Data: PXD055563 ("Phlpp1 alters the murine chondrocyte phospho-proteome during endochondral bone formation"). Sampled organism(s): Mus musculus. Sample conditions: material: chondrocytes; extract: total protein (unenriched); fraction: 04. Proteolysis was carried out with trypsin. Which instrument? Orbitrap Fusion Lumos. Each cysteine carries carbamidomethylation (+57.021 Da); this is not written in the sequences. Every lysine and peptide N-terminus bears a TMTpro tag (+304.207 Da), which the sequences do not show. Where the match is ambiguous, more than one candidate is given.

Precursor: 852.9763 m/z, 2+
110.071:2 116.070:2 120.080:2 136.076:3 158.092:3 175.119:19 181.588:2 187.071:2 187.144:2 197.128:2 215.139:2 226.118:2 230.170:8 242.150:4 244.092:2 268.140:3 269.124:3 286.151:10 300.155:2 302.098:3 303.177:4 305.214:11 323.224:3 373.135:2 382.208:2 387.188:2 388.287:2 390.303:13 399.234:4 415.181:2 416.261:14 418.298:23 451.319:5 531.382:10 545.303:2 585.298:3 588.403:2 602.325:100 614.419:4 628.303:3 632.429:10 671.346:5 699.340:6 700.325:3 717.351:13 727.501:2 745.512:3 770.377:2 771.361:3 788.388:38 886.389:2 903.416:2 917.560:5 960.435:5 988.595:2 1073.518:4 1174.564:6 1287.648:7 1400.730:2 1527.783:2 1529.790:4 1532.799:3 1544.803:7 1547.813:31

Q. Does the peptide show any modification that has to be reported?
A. Yes, specifically deamidation on N8.

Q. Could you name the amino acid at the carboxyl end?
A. R, that is, arginine.

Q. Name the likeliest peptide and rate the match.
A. LLTIGDAN(deam)GEIQR
ID confidence: 99%

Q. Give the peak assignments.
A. [(158.092, "y1-NH3"), (175.119, "y1"), (187.071, "internal DA"), (187.144, "internal LT-CO"), (197.128, "internal LT-H2O"), (215.139, "internal LT"), (242.150, "internal IQ"), (244.092, "internal GDA"), (286.151, "y2-NH3"), (300.155, "internal GEI"), (302.098, "internal DAN(deam)"), (303.177, "y2"), (305.214, "whole tag"), (373.135, "internal AN(deam)GE"), (387.188, "internal TIGD"), (390.303, "a1"), (399.234, "y3-NH3"), (415.181, "internal N(deam)GEI"), (416.261, "y3"), (418.298, "b1"), (531.382, "b2"), (545.303, "y4"), (585.298, "y5-NH3"), (602.325, "y5"), (614.419, "b3-H2O"), (632.429, "b3"), (699.340, "y6-H2O"), (700.325, "y6-NH3"), (717.351, "y6"), (727.501, "b4-H2O"), (745.512, "b4"), (770.377, "y7-H2O"), (771.361, "y7-NH3"), (788.388, "y7"), (886.389, "y8-NH3"), (903.416, "y8"), (917.560, "b6"), (960.435, "y9"), (988.595, "b7"), (1073.518, "y10"), (1174.564, "y11"), (1287.648, "y12")]

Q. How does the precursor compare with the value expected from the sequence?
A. The mass error is +0.1 ppm, as the calculated m/z is 852.9762.

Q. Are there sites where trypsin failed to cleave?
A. No.

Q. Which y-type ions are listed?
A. y1, y2, y3, y4, y5, y6, y7, y8, y9, y10, y11 and y12.

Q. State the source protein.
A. Histone-arginine methyltransferase CARM1 (Carm1, Q9WVG6), residues 38 to 50.